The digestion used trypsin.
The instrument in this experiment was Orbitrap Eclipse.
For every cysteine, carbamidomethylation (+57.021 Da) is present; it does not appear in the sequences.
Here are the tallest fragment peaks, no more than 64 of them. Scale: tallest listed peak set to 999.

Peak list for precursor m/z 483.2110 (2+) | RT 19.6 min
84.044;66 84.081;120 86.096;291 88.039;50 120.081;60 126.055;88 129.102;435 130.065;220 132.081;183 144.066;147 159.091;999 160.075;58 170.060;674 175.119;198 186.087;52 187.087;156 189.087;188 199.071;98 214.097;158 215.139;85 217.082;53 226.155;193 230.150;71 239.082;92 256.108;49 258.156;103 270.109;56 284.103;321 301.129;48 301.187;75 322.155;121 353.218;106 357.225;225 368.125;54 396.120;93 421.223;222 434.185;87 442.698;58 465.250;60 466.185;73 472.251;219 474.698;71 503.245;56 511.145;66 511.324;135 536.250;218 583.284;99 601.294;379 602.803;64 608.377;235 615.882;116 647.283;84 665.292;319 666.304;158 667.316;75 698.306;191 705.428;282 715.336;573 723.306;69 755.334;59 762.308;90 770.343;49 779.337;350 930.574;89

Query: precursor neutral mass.
The value is 964.407 Da, the product of (m/z − 1.00728) and 2.

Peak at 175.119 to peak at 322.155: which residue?
The gap comes to 147.036. The residue that fits is methionine (M) with oxidation, residue mass 147.035.

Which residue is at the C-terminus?
Arginine (R)

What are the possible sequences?
WNEDVM(ox)R
Certainty: 0.99
Close rivals: n/a

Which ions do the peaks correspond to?
84.044 [imm. E-H2O] | 88.039 [imm. D] | 159.091 [imm. W] | 175.119 [y1] | 258.156 [y2-CH4SO] | 284.103 [b2-NH3] | 301.129 [b2] | 322.155 [y2] | 357.225 [y3-CH4SO] | 421.223 [y3] | 472.251 [y4-CH4SO] | 474.698 [precursor-NH3++] | 536.250 [y4] | 601.294 [y5-CH4SO] | 647.283 [y5-H2O] | 665.292 [y5] | 715.336 [y6-CH4SO] | 762.308 [y6-NH3] | 779.337 [y6]

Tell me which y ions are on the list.
y1, y2, y3, y4, y5 and y6.

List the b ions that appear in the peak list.
b2.